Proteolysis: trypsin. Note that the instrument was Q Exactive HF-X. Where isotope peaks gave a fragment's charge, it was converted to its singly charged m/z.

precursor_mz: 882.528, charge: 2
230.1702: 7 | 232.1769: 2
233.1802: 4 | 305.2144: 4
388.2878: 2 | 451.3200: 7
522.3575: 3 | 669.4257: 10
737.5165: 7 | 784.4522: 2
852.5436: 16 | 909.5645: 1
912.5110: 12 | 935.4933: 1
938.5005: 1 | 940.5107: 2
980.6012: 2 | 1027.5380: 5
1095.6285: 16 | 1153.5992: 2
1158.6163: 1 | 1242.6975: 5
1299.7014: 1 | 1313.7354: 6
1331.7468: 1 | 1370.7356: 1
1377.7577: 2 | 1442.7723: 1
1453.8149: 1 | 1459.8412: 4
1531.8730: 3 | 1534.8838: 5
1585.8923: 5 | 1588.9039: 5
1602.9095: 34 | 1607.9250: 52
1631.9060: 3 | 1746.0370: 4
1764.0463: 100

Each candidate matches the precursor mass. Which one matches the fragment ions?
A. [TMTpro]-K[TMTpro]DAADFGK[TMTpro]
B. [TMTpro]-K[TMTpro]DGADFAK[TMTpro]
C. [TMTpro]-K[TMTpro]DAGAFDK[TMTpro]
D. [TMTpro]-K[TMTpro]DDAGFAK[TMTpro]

Answer: B
b and y ions that find a matching peak: 6 for A, 13 for B, 8 for C and 10 for D.

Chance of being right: 0.99
Ions assigned: 305.21 tag ion; 451.32 y1; 522.36 y2; 669.43 y3; 737.52 b1; 784.45 y4; 852.54 b2; 909.56 b3; 912.51 y6; 980.60 b4; 1027.54 y7; 1095.63 b5; 1242.70 b6; 1313.74 b7; 1764.05 p